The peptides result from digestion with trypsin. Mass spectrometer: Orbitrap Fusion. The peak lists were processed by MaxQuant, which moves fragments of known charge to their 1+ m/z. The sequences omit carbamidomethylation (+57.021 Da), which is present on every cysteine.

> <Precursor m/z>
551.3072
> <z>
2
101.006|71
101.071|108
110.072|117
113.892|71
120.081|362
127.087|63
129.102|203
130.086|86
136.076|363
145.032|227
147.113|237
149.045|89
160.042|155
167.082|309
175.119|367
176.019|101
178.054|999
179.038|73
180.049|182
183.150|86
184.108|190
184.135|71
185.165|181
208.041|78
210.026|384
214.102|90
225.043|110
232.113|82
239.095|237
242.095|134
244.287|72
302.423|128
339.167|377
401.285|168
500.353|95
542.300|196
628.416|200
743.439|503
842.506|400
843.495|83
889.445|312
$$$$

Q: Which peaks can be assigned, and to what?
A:
175.119	y_1 +R
401.285	y_3 +LI
500.353	y_4 +V
628.416	y_5 +Q
743.439	y_6 +D
842.506	y_7 +V
242.095	b_2-H2O
101.071	a_1
232.113	a_2
542.300	p-H2O(2+)

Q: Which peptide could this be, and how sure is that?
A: QMVDQVLIR
ID confidence: near certain